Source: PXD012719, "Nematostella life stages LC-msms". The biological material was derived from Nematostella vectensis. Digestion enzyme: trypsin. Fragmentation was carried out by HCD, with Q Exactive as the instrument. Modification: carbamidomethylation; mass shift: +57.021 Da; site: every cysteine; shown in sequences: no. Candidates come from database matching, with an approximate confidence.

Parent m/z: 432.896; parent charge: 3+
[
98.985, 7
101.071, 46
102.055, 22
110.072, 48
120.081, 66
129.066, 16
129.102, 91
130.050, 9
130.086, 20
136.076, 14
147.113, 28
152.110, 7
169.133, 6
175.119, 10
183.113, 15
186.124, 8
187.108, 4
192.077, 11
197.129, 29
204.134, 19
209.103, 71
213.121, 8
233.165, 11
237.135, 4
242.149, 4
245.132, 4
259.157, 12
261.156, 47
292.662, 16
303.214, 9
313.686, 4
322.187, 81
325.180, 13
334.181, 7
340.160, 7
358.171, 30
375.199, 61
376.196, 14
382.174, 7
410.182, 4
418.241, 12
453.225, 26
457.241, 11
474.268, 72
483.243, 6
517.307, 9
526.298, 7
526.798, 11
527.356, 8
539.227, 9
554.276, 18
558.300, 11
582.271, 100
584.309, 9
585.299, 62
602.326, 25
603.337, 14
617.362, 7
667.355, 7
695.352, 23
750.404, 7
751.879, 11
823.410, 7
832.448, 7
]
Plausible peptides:
1. AHIMEIQVNGGK, probability 99%
Elemental formula: C55H93N17O17S
Calculated mass: 1295.6656 Da
Bond coverage: 10 of 11
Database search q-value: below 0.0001
Protein match: 60S ribosomal protein L3 (NEMVEDRAFT_v1g237519, A7SU78)
Position in protein: 178-189
Precursor neutral mass: 1295.666 Da
Residues the ladder does not order: A1-H2
Explained peaks:
[
98.985, 7 (?)
101.071, 46 (immonium Q)
102.055, 22 (immonium E)
110.072, 48 (immonium H)
120.081, 66 (?)
129.066, 16 (?)
129.102, 91 (y1-H2O)
130.050, 9 (?)
130.086, 20 (y1-NH3)
136.076, 14 (?)
147.113, 28 (y1)
152.110, 7 (?)
169.133, 6 (?)
175.119, 10 (?)
183.113, 15 (?)
186.124, 8 (y2-H2O)
187.108, 4 (y2-NH3)
192.077, 11 (?)
197.129, 29 (?)
204.134, 19 (y2)
209.103, 71 (b2)
213.121, 8 (?)
233.165, 11 (?)
237.135, 4 (?)
242.149, 4 (IQ internal)
245.132, 4 (IM internal)
259.157, 12 (?)
261.156, 47 (y3)
292.662, 16 (?)
303.214, 9 (?)
313.686, 4 (?)
322.187, 81 (b3)
325.180, 13 (?)
334.181, 7 (?)
340.160, 7 (?)
358.171, 30 (y4-NH3)
375.199, 61 (y4)
376.196, 14 (?)
382.174, 7 (?)
410.182, 4 (?)
418.241, 12 (?)
453.225, 26 (b4)
457.241, 11 (y5-NH3)
474.268, 72 (y5)
483.243, 6 (?)
517.307, 9 (?)
526.298, 7 (?)
526.798, 11 (?)
527.356, 8 (?)
539.227, 9 (?)
554.276, 18 (a5)
558.300, 11 (?)
582.271, 100 (b5)
584.309, 9 (?)
585.299, 62 (y6-NH3)
602.326, 25 (y6)
603.337, 14 (?)
617.362, 7 (?)
667.355, 7 (a6)
695.352, 23 (b6)
750.404, 7 (?)
751.879, 11 (?)
823.410, 7 (b7)
832.448, 7 (?)
]